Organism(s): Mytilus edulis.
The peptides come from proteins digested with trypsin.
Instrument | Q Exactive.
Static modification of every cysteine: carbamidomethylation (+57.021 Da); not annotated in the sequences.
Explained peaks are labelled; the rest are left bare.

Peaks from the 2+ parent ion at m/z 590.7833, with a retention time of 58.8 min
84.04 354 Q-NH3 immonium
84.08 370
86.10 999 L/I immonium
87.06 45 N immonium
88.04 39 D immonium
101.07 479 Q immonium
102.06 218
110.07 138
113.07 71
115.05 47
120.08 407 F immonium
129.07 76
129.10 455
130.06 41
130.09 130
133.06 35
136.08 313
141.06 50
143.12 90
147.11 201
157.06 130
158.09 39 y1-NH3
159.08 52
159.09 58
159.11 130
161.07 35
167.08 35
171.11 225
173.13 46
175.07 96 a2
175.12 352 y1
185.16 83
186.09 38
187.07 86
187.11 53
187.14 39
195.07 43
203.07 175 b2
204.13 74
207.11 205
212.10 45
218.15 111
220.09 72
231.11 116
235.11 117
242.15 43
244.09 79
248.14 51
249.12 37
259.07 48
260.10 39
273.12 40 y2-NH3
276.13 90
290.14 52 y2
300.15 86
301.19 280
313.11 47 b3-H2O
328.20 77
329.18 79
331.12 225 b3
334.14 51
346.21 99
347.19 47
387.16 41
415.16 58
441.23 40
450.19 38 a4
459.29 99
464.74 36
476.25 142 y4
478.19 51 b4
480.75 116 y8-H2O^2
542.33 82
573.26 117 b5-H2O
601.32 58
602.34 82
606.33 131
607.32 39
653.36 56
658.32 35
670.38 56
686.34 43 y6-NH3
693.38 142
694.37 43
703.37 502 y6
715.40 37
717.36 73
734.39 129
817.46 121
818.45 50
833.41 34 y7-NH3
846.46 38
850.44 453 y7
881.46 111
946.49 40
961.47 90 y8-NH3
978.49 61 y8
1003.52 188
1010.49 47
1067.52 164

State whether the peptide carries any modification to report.
No modification to report.

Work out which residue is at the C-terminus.
Residue: arginine (R).

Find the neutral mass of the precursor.
1179.552 Da, calculated as (m/z − 1.00728) × 2.

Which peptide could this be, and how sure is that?
SDQFINSVDR [99%]
Probable co-eluting peptide: IGEFQM[Oxidation]IQAK, charge 2, m/z 590.81; its peaks: 147.11: y1 | 171.11: b2 | 218.15: y2 | 300.15: b3 | 346.21: y3 | 459.29: y4 | 606.33: y5 | 734.39: y6 | 881.46: y7 | 1067.52: y9